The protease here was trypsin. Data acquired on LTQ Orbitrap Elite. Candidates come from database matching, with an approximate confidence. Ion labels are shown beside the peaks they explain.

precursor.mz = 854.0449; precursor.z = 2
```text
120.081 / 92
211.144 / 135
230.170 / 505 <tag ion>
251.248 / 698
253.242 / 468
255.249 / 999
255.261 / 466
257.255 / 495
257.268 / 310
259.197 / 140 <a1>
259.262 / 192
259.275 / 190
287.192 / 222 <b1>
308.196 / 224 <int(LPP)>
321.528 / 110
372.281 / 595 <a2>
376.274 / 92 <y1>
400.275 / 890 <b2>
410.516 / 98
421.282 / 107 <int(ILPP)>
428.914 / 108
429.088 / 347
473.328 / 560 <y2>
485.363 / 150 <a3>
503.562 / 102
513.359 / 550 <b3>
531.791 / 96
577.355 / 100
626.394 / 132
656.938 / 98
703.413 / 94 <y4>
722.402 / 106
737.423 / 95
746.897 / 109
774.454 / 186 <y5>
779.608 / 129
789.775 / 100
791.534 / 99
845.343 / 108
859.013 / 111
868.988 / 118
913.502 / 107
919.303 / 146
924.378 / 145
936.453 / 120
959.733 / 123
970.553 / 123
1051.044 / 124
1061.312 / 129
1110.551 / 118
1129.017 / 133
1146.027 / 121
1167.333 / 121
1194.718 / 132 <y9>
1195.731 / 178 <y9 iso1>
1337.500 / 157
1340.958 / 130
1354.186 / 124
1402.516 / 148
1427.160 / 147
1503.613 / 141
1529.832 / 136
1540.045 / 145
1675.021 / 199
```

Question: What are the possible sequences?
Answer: [+229.1629]-GILPPILAETPK[+229.1629]
P(correct): 0.99

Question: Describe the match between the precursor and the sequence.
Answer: From the calculated m/z, 854.0447, an error of +0.3 ppm follows.